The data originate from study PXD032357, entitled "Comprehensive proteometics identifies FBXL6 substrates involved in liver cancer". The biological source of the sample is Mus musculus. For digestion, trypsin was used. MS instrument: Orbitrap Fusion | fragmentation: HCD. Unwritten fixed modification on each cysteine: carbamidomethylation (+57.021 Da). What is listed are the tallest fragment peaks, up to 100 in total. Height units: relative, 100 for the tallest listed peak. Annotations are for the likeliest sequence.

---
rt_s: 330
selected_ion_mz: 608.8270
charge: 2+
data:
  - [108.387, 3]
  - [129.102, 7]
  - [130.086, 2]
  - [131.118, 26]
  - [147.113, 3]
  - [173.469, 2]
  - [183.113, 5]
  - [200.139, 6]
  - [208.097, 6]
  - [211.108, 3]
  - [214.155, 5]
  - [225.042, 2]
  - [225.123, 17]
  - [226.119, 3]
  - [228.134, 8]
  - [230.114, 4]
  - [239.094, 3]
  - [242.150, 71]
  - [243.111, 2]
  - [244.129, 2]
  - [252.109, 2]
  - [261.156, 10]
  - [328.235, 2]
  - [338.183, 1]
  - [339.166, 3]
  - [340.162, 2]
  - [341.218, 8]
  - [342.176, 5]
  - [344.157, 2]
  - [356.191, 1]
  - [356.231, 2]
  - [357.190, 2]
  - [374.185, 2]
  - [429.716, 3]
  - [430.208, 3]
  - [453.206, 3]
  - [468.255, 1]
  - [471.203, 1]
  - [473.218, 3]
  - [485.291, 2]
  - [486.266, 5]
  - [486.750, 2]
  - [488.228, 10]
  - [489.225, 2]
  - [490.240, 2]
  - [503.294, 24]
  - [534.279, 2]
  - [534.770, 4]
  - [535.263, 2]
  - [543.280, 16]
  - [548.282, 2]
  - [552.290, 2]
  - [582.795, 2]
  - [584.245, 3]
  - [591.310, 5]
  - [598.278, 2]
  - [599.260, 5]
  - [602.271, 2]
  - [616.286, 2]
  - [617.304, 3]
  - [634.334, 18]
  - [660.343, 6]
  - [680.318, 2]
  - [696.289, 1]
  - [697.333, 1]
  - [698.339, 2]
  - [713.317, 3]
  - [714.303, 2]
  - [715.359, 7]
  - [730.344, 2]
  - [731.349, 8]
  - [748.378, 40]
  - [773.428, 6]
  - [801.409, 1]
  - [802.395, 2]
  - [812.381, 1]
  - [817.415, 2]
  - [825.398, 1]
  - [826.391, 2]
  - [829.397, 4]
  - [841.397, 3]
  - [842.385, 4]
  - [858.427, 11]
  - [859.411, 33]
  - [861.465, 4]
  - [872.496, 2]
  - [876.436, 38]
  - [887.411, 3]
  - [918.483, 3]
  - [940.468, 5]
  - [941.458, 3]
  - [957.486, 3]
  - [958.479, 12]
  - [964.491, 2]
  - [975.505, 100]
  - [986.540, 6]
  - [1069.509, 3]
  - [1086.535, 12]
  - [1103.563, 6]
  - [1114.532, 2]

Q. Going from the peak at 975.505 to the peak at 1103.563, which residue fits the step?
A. Peak-to-peak difference 128.058; matches glutamine (Q), residue mass 128.059.

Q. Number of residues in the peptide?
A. Length: 9 residues.

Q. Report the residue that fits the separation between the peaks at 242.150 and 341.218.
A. The residue matching the gap of 99.068 is valine (V), residue mass 99.068.

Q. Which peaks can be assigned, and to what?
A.
y1: 147.113
y2: 261.156
y3: 503.294
y4: 634.334
y5: 748.378
y6: 876.436
y7: 975.505
y8: 1103.563
y8++: 552.290
b2: 242.150
b3: 341.218
y1-H2O: 129.102
y1-NH3: 130.086
y2-NH3: 244.129
y3-NH3: 486.266
y4-NH3: 617.304
y5-NH3: 731.349
y6-NH3: 859.411
y6-NH3++: 430.208
y7-NH3: 958.479
y8-NH3: 1086.535
b2-NH3: 225.123
b6-NH3: 697.333
a2: 214.155
internal QV-CO: 200.139
internal QV: 228.134
internal VQN: 342.176
internal QVQ: 356.191
internal K(+114.04)N: 357.190
internal MK(+114.04): 374.185
internal VQNM: 473.218
internal NMK(+114.04): 488.228
internal NMK(+114.04)N: 602.271
internal QNMK(+114.04): 616.286

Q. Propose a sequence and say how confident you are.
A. IQVQNMK(+114.04)NK - almost certain

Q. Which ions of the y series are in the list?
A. y1, y2, y3, y4, y5, y6, y7 and y8.

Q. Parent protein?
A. ATP-binding cassette sub-family C member 2 (Abcc2, Q8VI47), residues 485 to 493; it is shared, with other genes numbering 1.